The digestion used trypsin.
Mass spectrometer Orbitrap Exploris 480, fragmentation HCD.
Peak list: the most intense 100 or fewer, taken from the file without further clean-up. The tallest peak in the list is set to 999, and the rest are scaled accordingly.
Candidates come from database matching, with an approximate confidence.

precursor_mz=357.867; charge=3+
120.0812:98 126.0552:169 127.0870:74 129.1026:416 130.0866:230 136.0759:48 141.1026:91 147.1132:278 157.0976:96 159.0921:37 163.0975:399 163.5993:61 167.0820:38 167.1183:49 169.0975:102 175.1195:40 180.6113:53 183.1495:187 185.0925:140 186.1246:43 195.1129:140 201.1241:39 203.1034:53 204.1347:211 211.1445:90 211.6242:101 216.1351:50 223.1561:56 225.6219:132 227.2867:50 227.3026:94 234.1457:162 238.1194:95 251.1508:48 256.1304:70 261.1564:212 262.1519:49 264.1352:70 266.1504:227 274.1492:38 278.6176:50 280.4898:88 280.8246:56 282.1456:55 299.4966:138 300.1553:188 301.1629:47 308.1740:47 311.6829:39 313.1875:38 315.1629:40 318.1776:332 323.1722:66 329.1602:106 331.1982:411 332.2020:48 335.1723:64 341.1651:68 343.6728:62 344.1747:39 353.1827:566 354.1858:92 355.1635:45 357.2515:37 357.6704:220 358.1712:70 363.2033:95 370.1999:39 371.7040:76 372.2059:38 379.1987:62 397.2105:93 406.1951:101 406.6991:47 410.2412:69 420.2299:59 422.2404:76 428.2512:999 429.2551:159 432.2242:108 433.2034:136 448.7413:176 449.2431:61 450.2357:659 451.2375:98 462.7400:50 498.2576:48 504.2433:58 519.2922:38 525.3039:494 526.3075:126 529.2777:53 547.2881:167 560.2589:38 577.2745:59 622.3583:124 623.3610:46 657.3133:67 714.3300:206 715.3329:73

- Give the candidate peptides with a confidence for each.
  APSPPPPPPSK (98%)

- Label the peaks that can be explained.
  129.10 = y1-H2O, 130.09 = y1-NH3, 141.10 = a2, 147.11 = y1, 157.10 = y3-H2O²⁺, 167.08 = internal-PS-H2O, 167.12 = internal-PP-CO, 169.10 = b2, 185.09 = internal-PS, 195.11 = internal-PP, 216.14 = y2-H2O, 234.15 = y2, 238.12 = b3-H2O, 256.13 = b3, 264.14 = internal-PSP-H2O, 282.15 = internal-PSP, 311.68 = y6²⁺, 313.19 = y3-H2O, 331.20 = y3, 332.20 = y3 M+1, 335.17 = b4-H2O, 353.18 = b4, 354.19 = b4 M+1, 379.20 = internal-PSPP, 410.24 = y4-H2O, 422.24 = a5, 428.25 = y4, 429.26 = y4 M+1, 432.22 = b5-H2O, 450.24 = b5, 451.24 = b5 M+1, 519.29 = a6, 525.30 = y5, 526.31 = y5 M+1, 529.28 = b6-H2O, 547.29 = b6, 622.36 = y6, 623.36 = y6 M+1